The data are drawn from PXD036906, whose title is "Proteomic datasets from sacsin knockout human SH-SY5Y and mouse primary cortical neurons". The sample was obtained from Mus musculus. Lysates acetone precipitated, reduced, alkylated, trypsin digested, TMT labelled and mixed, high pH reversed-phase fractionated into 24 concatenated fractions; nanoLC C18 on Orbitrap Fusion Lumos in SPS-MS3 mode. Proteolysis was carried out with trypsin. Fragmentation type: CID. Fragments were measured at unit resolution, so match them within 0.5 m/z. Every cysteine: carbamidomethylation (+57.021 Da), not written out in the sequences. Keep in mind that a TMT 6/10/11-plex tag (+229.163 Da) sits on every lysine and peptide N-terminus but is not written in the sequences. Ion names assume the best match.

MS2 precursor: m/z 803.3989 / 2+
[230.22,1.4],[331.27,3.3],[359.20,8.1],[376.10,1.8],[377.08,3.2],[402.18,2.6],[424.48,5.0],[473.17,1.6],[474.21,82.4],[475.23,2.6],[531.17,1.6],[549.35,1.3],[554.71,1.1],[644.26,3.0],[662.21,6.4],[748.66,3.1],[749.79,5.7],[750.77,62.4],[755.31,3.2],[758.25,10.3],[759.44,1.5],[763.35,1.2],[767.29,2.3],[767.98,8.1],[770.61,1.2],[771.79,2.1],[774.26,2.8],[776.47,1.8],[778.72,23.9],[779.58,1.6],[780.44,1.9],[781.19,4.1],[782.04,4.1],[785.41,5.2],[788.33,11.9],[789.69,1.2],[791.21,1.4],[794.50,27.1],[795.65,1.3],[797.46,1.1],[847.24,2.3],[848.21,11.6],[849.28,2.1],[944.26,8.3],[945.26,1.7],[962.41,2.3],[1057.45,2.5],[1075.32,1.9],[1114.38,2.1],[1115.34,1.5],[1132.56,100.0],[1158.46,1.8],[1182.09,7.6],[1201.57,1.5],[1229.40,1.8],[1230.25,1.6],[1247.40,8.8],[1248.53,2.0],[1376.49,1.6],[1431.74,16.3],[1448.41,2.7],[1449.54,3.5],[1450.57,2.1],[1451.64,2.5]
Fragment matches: y6 (662.21); y8 (848.21); y9 (962.41); y11 (1132.56); y12 (1247.40); b1 (359.20); b2 (474.21); b5 (758.25); b7 (944.26); b9 (1158.46); b12 (1431.74); y7-NH3 (774.26); y11-H2O (1114.38); a1 (331.27); precursor-H2O^2 (794.50); b2+i (475.23); b5+i (759.44); y8+i (849.28); y12+i (1248.53)
ID: EN[Deamidated]GINGELTSADR, probability 99%
Modified residues: deamidation on N2
Calculated mass: 1604.7845 Da
Error: -0.8 ppm
Share of listed intensity explained: 59%
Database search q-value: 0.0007
Protein match: Microtubule-associated protein 2 (Map2, P20357)
Residues: 72-84
Organism: Mus musculus
Observed mass: 1604.783 Da
Residues the ladder does not order: G3-I4, G6-E7, L8-T9, S10-D12